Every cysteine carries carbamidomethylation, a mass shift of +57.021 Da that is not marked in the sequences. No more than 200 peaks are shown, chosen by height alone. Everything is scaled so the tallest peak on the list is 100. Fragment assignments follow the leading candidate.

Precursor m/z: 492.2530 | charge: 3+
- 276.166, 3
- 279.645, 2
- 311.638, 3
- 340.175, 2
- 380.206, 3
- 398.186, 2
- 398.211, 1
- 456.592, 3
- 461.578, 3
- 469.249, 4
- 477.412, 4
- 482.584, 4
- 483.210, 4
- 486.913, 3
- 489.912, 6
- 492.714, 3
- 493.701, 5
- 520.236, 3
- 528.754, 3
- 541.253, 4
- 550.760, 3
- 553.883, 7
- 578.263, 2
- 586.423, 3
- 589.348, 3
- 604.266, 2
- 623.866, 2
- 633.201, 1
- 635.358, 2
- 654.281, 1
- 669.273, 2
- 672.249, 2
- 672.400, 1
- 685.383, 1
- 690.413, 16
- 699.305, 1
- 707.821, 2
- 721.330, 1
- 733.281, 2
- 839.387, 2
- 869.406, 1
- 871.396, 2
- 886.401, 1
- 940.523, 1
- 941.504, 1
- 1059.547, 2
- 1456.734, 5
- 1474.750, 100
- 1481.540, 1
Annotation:
276.166,y2
690.413,y5
940.523,y7
398.186,b3
311.638,b5^2+
886.401,b7
550.760,b8^2+
672.400,y5-H2O
1059.547,y8-H2O
604.266,b5-H2O
1474.750,precursor
Possible identities:
  M(ox)HIHSYTK(hib)VTR [possible]
Neutral mass: 1473.737 Da

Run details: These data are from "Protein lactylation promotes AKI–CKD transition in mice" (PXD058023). Taxonomy: Mus musculus. Conditions of this sample: material: kidney. Digestion of the proteins employed trypsin. MS/MS acquired on timsTOF Pro. Peaks come from MaxQuant's processed lists, in which most multiply charged fragments are given as 1+.